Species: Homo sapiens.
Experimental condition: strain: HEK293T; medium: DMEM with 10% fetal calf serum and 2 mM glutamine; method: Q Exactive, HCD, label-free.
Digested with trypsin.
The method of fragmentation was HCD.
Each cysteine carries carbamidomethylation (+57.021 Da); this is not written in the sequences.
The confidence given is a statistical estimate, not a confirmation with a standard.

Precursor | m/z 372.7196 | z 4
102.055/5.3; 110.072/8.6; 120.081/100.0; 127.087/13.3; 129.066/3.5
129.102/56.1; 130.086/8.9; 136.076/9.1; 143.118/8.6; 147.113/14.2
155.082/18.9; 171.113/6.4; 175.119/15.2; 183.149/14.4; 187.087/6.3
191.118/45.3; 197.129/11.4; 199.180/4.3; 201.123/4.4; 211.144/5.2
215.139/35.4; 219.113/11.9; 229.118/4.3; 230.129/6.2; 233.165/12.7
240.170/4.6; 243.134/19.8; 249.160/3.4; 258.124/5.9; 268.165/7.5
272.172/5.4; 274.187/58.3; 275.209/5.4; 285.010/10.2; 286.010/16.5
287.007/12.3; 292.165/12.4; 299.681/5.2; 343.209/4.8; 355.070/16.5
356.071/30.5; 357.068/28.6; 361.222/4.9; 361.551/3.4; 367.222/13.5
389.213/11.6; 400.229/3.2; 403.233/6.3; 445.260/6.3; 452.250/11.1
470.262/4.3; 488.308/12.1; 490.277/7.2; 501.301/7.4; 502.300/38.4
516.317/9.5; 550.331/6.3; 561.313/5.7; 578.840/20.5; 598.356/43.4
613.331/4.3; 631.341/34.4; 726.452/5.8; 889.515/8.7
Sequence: AFIGPIYKPPEKK, probability 90%
Modified residues: none; Molecular formula: C73H114N16O17; Calculated mass: 1486.8548 Da; Intensity explained: 46%; Cleavages seen: 9 of 12; Protein match: NEDD4-binding protein 2-like 2 (N4BP2L2, Q92802); Position in protein: 122-134; Protein's organism: Homo sapiens; Order not fixed by the main ion series: A1-F2, P5-I6, P10-E11
Peak annotations:
102.055/5.3 [Imm-E]; 110.072/8.6 [unassigned]; 120.081/100.0 [Imm-F]; 127.087/13.3 [unassigned]; 129.066/3.5 [unassigned]
129.102/56.1 [y1-18]; 130.086/8.9 [y1-17]; 136.076/9.1 [Imm-Y]; 143.118/8.6 [unassigned]; 147.113/14.2 [y1]
155.082/18.9 [unassigned]; 171.113/6.4 [unassigned]; 175.119/15.2 [unassigned]; 183.149/14.4 [unassigned]; 187.087/6.3 [unassigned]
191.118/45.3 [a2]; 197.129/11.4 [unassigned]; 199.180/4.3 [unassigned]; 201.123/4.4 [unassigned]; 211.144/5.2 [unassigned]
215.139/35.4 [unassigned]; 219.113/11.9 [b2]; 229.118/4.3 [unassigned]; 230.129/6.2 [unassigned]; 233.165/12.7 [unassigned]
240.170/4.6 [unassigned]; 243.134/19.8 [unassigned]; 249.160/3.4 [unassigned]; 258.124/5.9 [unassigned]; 268.165/7.5 [int. IGP]
272.172/5.4 [unassigned]; 274.187/58.3 [unassigned]; 275.209/5.4 [y2]; 285.010/10.2 [unassigned]; 286.010/16.5 [unassigned]
287.007/12.3 [unassigned]; 292.165/12.4 [unassigned]; 299.681/5.2 [y5^2]; 343.209/4.8 [unassigned]; 355.070/16.5 [unassigned]
356.071/30.5 [unassigned]; 357.068/28.6 [unassigned]; 361.222/4.9 [unassigned]; 361.551/3.4 [unassigned]; 367.222/13.5 [y9^3]
389.213/11.6 [unassigned]; 400.229/3.2 [unassigned]; 403.233/6.3 [unassigned]; 445.260/6.3 [y7^2]; 452.250/11.1 [int. KPPE]
470.262/4.3 [unassigned]; 488.308/12.1 [unassigned]; 490.277/7.2 [unassigned]; 501.301/7.4 [y4]; 502.300/38.4 [int. PIYK]
516.317/9.5 [unassigned]; 550.331/6.3 [y9^2]; 561.313/5.7 [unassigned]; 578.840/20.5 [y10^2]; 598.356/43.4 [y5]
613.331/4.3 [unassigned]; 631.341/34.4 [unassigned]; 726.452/5.8 [y6]; 889.515/8.7 [y7]